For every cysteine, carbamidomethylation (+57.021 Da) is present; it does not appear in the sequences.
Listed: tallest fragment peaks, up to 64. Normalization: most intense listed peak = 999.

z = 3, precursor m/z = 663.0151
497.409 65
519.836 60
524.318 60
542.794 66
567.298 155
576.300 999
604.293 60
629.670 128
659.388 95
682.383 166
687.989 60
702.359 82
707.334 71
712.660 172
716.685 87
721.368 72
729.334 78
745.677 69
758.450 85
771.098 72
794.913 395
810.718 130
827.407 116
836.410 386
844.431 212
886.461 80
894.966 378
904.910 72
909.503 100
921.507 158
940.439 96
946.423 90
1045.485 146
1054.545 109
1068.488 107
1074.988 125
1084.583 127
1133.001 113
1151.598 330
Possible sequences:
1. TPTVFDNKYYVNLKER (near certain, 99%)
Mods: none | Theoretical neutral mass: 1986.0211 Da | Error: +1.2 ppm | Explained intensity: 28% | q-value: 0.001 | Measured neutral mass: 1986.023 Da | Stretches of unproven order: T1-P2, D6-K8, N12-R16
Assigned peaks:
- y(5), 659.388
- y(6) +V, 758.450
- y(7) +Y, 921.507
- y(8) +Y, 1084.583
- y(8)++, 542.794
- y(11)++ +DNK, 721.368
- y(12)++ +F, 794.913
- y(13)++ +V, 844.431
- y(14)++ +T, 894.966
- y(14)-NH3++, 886.461

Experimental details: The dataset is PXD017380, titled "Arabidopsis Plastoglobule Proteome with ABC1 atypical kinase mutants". Species of origin: Arabidopsis thaliana. Recorded for this sample: strain: Col-0; time: 2.5 weeks growth; medium: soil, 16 hour photoperiod. The enzyme used for digestion was trypsin. Measured on Q Exactive.